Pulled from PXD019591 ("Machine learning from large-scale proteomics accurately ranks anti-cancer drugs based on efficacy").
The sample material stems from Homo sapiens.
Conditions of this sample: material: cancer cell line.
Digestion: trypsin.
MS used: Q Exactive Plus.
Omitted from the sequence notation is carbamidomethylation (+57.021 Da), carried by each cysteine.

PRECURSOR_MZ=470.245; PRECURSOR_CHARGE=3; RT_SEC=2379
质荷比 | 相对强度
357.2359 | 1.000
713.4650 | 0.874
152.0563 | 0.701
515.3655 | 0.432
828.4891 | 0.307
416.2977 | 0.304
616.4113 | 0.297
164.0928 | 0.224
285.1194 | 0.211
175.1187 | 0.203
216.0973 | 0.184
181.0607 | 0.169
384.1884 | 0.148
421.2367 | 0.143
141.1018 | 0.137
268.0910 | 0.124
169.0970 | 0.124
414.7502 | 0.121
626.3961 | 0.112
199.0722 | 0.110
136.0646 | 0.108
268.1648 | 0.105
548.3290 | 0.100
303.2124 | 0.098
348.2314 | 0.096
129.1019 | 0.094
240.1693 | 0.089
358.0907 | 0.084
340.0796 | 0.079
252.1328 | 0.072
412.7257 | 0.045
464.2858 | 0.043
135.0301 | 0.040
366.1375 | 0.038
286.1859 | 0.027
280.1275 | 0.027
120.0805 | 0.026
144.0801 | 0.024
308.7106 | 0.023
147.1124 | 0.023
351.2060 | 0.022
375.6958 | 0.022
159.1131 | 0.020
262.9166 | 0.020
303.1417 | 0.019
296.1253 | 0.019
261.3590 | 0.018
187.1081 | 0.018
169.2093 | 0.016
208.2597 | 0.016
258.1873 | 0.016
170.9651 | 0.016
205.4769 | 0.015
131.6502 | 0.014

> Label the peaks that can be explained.
175.12  y1
199.07  b2-NH3
216.10  b2
258.19  y4++
285.12  b3-H3PO4
286.19  y2-NH3
303.21  y2
308.71  y5++
348.23  y6-H2O++
357.24  y6++
384.19  b4-H3PO4
414.75  y7++
416.30  y3
464.29  y8++
515.37  y4
548.33  y10-H3PO4++
616.41  y5
713.47  y6
828.49  y7

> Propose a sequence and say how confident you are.
SQS(+79.97)VVDPTVLKR, 0.99

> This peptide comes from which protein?
Clavesin-2 (CLVS2, Q5SYC1), residues 300 to 311.

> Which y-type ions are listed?
y1, y2, y3, y4, y5, y6, y7 and y8.